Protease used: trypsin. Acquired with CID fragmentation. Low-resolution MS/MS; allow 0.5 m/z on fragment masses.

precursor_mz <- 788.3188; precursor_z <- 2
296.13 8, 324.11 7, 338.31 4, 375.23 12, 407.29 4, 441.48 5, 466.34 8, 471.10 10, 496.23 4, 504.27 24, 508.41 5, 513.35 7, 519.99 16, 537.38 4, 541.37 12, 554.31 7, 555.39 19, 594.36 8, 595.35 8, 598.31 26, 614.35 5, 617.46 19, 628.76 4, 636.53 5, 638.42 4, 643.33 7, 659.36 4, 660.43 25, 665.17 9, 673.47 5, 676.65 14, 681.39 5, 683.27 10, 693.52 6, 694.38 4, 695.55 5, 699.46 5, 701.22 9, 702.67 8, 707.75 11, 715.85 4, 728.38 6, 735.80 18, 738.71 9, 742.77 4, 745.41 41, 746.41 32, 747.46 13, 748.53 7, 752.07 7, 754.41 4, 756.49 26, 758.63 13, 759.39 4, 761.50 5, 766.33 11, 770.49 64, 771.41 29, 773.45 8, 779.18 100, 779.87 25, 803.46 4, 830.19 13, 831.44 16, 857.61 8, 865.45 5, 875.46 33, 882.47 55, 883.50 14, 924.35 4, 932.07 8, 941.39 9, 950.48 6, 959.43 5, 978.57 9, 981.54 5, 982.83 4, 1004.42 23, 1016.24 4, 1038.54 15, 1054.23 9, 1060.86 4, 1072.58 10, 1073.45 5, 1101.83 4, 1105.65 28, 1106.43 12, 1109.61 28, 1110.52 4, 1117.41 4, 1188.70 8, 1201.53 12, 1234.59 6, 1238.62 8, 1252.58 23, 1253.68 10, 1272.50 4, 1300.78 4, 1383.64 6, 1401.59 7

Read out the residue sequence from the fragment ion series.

The precursor has m/z 788.3188 and charge 2+, which gives a neutral mass of 1574.623 Da.

y ladder, read from the C-terminal end, beginning with water plus a proton (19.018):
y? 375.23: +356.21 = an unread stretch
y? 504.27: +129.04 = E
y? 617.46: +113.19 = L/I
y? 746.41: +128.95 = E
y? 875.46: +129.05 = E
y? 1004.42: +128.96 = E
y? 1105.65: +101.23 = T
y? 1252.58: +146.93 = a mass that would fit F, or M(+15.99)
From the final y ion to the whole peptide (MH+): 323.05 = a gap (could be C(+57.02) + Y, or H + W, in either order)

The b series goes from the N-terminus, and its starting value is a proton (1.007):
b2 324.11: +323.10 = a gap (could be C(+57.02) + Y, or H + W, in either order)
b3 471.10: +146.99 = a mass that would fit F, or M(+15.99)
b5 701.22: +230.12 = a gap (could be D + D, or E + T, or M + V, in either order)
b6 830.19: +128.97 = E
b7 959.43: +129.24 = E
b8 1072.58: +113.15 = L/I
b9 1201.53: +128.95 = E
b10 1272.50: +70.97 = A
b11 1401.59: +129.09 = E
Mass difference, last b ion to MH+ minus H2O: 156.03 = R

From these steps alone: (323.10 Da)(146.99 Da)TEEELEAER. I and L are not distinguished.

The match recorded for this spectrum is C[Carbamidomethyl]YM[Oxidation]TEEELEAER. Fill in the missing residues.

C[Carbamidomethyl]Y weighs 323.094, for the gap of 323.10.
M[Oxidation] weighs 147.035, for the gap of 146.99.
Calculated mass 1574.623 Da; observed 1574.623 Da.

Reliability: 99%
Fragment matches: 296.13 [a2], 324.11 [b2], 375.23 [y3], 471.10 [b3], 504.27 [y4], 554.31 [b4-H2O], 617.46 [y5], 683.27 [b5-H2O], 701.22 [b5], 728.38 [y6-H2O], 746.41 [y6], 747.46 [y6 iso1], 779.18 [prec-H2O^2+], 830.19 [b6], 875.46 [y7], 941.39 [b7-H2O], 959.43 [b7], 1004.42 [y8], 1072.58 [b8], 1073.45 [b8 iso1], 1105.65 [y9], 1201.53 [b9], 1234.59 [y10-H2O], 1252.58 [y10], 1253.68 [y10 iso1], 1272.50 [b10], 1383.64 [b11-H2O], 1401.59 [b11]